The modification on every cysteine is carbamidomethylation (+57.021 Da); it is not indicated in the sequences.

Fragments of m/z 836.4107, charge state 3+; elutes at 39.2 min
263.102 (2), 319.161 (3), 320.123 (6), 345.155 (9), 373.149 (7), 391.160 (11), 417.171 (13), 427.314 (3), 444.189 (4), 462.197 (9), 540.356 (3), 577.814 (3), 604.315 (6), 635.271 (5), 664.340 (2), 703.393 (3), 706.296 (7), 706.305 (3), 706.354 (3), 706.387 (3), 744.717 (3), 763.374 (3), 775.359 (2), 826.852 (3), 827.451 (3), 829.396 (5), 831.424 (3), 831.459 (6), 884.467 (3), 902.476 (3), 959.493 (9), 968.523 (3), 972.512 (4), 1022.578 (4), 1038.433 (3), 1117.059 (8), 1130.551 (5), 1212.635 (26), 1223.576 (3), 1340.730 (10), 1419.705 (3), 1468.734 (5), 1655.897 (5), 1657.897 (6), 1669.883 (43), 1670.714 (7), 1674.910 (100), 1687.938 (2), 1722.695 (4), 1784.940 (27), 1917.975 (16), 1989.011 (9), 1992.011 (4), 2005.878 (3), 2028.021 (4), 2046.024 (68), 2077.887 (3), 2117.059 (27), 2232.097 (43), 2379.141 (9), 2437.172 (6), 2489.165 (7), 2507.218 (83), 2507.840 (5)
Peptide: AGFDAGADDYLAKPFHTEELLAR (firm, 99%)
Modifications: none
Elemental formula: C113H167N29O36
Calculated mass: 2506.2129 Da
Error: -1.0 ppm
Bonds covered: 12 of 22
Protein match: Two-component response regulator (CCNA_02854, A0A0H3CBM5)
Residues: 89-111
Organism: Caulobacter vibrioides
Measured neutral mass: 2506.210 Da
Termini: one end was not made by the enzyme
Residues the ladder does not order: A1-G2, Y10-L11, P14-F15, T17-R23
Explained peaks: int FD at 263.102; int GFD at 320.123; b4-18 at 373.149; b4 at 391.160; b5-18 at 444.189; b5 at 462.197; y12^2 at 706.387; y7 at 831.459; y16^2 at 959.493; y8 at 968.523; y10 at 1212.635; y11 at 1340.730; y14-18 at 1669.883; y14 at 1687.938; y15-18 at 1784.940; y16 at 1917.975; y17 at 1989.011; y18-18 at 2028.021; y18 at 2046.024; y19 at 2117.059; y20 at 2232.097; y21 at 2379.141; prec at 2507.218

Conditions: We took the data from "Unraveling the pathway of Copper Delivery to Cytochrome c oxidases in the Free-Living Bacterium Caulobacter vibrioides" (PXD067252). Species sampled: Caulobacter vibrioides NA1000. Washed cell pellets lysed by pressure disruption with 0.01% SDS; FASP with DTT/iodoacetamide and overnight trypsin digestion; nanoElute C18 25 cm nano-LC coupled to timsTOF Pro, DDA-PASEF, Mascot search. Experimental condition: strain: NA1000; material: whole cells. Digestion was done with trypsin. Acquired on timsTOF Pro.